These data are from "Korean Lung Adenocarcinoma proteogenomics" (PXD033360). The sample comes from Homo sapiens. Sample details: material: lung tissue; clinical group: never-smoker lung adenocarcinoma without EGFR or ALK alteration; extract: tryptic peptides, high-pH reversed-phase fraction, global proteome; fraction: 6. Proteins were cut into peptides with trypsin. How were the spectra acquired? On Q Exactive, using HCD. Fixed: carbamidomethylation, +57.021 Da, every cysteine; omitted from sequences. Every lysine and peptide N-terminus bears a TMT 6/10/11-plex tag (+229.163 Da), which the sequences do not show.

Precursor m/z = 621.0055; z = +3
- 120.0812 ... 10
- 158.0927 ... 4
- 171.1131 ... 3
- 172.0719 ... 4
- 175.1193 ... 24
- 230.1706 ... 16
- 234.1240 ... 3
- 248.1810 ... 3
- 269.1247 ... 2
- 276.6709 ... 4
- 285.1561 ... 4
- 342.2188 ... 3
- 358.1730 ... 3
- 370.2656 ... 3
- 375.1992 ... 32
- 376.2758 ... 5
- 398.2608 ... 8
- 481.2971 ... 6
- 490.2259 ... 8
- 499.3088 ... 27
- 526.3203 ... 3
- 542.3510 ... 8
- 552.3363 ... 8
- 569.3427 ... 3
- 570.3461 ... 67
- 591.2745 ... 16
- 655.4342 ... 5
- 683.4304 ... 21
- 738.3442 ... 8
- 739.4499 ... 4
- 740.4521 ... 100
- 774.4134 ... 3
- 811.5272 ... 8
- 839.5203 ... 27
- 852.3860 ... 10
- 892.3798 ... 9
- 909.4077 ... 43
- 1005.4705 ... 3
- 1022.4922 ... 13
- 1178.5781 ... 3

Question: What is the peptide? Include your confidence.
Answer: PATAIGVIGNFTDAER 99%

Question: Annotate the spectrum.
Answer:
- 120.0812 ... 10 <imm F>
- 158.0927 ... 4 <y1-NH3>
- 171.1131 ... 3 <internal-IG>
- 172.0719 ... 4 <internal-GN>
- 175.1193 ... 24 <y1>
- 230.1706 ... 16 <intact tag>
- 234.1240 ... 3 <unassigned>
- 248.1810 ... 3 <unassigned>
- 269.1247 ... 2 <unassigned>
- 276.6709 ... 4 <unassigned>
- 285.1561 ... 4 <internal-IGN>
- 342.2188 ... 3 <unassigned>
- 358.1730 ... 3 <y3-NH3>
- 370.2656 ... 3 <a2>
- 375.1992 ... 32 <y3>
- 376.2758 ... 5 <unassigned>
- 398.2608 ... 8 <b2>
- 481.2971 ... 6 <b3-H2O>
- 490.2259 ... 8 <y4>
- 499.3088 ... 27 <b3>
- 526.3203 ... 3 <unassigned>
- 542.3510 ... 8 <a4>
- 552.3363 ... 8 <b4-H2O>
- 569.3427 ... 3 <unassigned>
- 570.3461 ... 67 <b4>
- 591.2745 ... 16 <y5>
- 655.4342 ... 5 <a5>
- 683.4304 ... 21 <b5>
- 738.3442 ... 8 <y6>
- 739.4499 ... 4 <unassigned>
- 740.4521 ... 100 <b6>
- 774.4134 ... 3 <unassigned>
- 811.5272 ... 8 <a7>
- 839.5203 ... 27 <b7>
- 852.3860 ... 10 <y7>
- 892.3798 ... 9 <y8-NH3>
- 909.4077 ... 43 <y8>
- 1005.4705 ... 3 <y9-NH3>
- 1022.4922 ... 13 <y9>
- 1178.5781 ... 3 <y11>

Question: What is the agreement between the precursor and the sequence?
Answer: That is an error of +0.1 ppm, since the calculated m/z is 621.0054.

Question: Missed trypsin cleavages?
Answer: Missed sites: 0.